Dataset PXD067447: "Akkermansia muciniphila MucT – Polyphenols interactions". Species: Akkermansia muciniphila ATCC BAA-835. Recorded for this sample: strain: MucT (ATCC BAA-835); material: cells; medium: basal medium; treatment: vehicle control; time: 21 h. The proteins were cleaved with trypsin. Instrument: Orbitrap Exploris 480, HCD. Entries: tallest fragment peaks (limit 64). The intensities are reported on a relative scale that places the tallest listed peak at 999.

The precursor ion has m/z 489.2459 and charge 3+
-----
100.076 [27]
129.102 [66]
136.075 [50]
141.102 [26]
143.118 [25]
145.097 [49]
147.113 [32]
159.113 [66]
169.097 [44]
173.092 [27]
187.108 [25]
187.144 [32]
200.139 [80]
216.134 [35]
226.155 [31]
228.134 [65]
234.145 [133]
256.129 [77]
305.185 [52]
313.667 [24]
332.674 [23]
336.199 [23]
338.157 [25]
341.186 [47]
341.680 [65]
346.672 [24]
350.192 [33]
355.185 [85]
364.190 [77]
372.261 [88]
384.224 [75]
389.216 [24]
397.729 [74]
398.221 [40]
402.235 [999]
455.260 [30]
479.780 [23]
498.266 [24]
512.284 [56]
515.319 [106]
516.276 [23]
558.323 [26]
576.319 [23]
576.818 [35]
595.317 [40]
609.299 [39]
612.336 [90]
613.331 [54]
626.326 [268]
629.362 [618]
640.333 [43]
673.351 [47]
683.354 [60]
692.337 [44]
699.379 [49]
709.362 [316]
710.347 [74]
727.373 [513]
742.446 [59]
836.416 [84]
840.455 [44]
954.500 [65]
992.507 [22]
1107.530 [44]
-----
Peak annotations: 147.113 [y1 +K], 372.261 [y3 +PK], 558.323 [y5 +AD], 673.351 [y6 +D], 836.416 [y7 +Y], 992.507 [y9 +GV], 1107.530 [y10 +D], 173.092 [b2 +AT], 129.102 [y1-18], 145.097 [a2], 136.075 [imm Y]
Proposed peptide: ATSVDGVYDADPKK, 0.90
Modified residues: none
Calculated mass: 1464.7096 Da
Precursor error: +4.2 ppm
Matched intensity: 10%
Backbone bonds with an ion: 8 of 13
Protein match: Uridylate kinase (pyrH, B2UKM0)
Precursor neutral mass: 1464.716 Da